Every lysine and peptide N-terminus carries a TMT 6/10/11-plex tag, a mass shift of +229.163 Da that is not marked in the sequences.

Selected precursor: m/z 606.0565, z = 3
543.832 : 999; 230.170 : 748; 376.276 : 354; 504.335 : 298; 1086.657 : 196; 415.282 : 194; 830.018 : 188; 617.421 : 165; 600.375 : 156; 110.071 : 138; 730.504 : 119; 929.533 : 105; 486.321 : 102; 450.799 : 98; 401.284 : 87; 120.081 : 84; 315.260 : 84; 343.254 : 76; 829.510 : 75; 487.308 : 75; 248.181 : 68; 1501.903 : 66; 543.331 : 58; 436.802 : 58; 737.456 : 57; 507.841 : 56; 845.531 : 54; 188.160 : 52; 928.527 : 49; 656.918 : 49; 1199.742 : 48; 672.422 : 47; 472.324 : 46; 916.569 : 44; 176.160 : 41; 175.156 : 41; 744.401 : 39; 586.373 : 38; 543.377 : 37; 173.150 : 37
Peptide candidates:
1. IKEAADIIQK (confident, 99%)
Chemical formula: C74[13C]12H149N16[15N]3O22
Calculated mass: 1815.1438 Da
Matched intensity: 74%
Bond coverage: 8 of 9
From protein: Exocyst complex component 5 (EXOC5, O00471)
Position in protein: 156-165
Organism: Homo sapiens
Order taken from the database: K2-E3
What each peak is: b6++ 543.832, whole tag 230.170, y1 376.276, y2 504.335, b6 1086.657, b3++ 415.282, y3 617.421, b7++ 600.375, y4 730.504, b5++ 486.321, b4++ 450.799, a1 315.260, b1 343.254, y2-NH3 487.308, y9++ 737.456, y5 845.531, b8++ 656.918, b7 1199.742, y6 916.569

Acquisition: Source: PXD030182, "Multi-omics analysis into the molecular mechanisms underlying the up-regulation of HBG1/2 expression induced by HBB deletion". The sample was obtained from Homo sapiens. FASP trypsin digestion, 6-plex TMT labelling, HPLC peptide fractionation, TiO2 phosphopeptide enrichment; nano-LC (EASY-nLC 1000) C18 gradient with formic acid/acetonitrile, Orbitrap Exploris 480, DDA top-15 HCD. Experimental condition: strain: HUDEP2; material: cells; mixed conditions: wild type and HBB knockout. The peptides result from digestion with trypsin. Fragmented by HCD.